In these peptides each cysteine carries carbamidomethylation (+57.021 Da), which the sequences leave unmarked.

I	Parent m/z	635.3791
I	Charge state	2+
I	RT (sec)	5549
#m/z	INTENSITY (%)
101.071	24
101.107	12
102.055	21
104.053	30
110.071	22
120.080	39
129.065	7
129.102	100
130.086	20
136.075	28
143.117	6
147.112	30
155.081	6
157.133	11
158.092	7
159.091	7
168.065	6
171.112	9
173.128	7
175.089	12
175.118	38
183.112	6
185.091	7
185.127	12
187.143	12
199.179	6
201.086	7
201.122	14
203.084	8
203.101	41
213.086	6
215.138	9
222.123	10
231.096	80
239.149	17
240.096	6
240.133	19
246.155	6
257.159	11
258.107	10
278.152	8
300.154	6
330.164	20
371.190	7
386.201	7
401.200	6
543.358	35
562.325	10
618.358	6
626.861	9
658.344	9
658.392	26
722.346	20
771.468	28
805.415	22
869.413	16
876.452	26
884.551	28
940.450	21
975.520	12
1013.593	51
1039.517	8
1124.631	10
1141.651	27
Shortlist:
  KQELIDALIAR, probability 99%
Modified residues: none
Formula: C56H100N16O17
Precursor error: -1.3 ppm
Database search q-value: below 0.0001
Protein: DNA helicase (XRCC6, A0A671TZ73)
Position in protein: 621-631
Residues the ladder does not order: I5-D6, A7-I9
Assigned peaks: {"imm. Q": 101.071, "a1": 101.107, "imm. E": 102.055, "y1-NH3": 158.092, "y1": 175.118, "b2-H2O": 239.149, "b2-NH3": 240.133, "y2": 246.155, "b2": 257.159, "int(IDA)": 300.154, "int(QEL)": 371.190, "b3": 386.201, "y5": 543.358, "y10-H2O^2": 562.325, "p-NH3^2": 626.861, "y7": 771.468, "y8": 884.551, "y9": 1013.593, "y10-NH3": 1124.631, "y10": 1141.651}

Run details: organism=Sparus aurata. Recorded for this sample: material: skin mucus; treatment: hypoxia. Digested with trypsin. These spectra were measured on Q Exactive.